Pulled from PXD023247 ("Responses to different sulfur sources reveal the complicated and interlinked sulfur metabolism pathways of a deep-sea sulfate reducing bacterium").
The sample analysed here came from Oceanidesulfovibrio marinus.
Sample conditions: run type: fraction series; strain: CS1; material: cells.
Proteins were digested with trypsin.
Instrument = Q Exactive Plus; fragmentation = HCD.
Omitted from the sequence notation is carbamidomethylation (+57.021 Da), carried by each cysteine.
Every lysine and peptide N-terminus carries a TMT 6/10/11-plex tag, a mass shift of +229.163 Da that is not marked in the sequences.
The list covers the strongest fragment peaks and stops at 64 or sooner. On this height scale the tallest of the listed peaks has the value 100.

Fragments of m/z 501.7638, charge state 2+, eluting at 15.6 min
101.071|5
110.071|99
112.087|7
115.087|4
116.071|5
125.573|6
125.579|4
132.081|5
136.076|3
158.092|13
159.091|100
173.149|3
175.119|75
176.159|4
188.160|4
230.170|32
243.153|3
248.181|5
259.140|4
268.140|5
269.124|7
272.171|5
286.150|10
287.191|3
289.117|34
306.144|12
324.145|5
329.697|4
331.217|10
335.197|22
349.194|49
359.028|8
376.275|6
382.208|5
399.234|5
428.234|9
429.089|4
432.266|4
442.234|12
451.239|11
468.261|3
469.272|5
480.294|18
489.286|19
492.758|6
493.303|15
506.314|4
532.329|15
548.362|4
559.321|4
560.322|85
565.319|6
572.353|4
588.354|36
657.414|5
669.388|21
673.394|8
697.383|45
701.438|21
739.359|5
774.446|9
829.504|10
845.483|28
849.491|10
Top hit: TTGAHWT 0.95
PTMs: only the fixed ones | Elemental formula: C42[13C]4H68N11[15N]O13 | Calculated mass: 1001.5133 Da | Mass error: -0.3 ppm | Bonds covered: 6 of 6 | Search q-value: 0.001
Peak annotations:
ion	m/z
Imm-H	110.071
Imm-W	159.091
intact tag	230.170
y2	306.144
int(HW)	324.145
b1	331.217
b5 2+	349.194
b2	432.266
b6 2+	442.234
b3	489.286
precursor-H2O 2+	492.758
a4	532.329
b4	560.322
a5	669.388
b5	697.383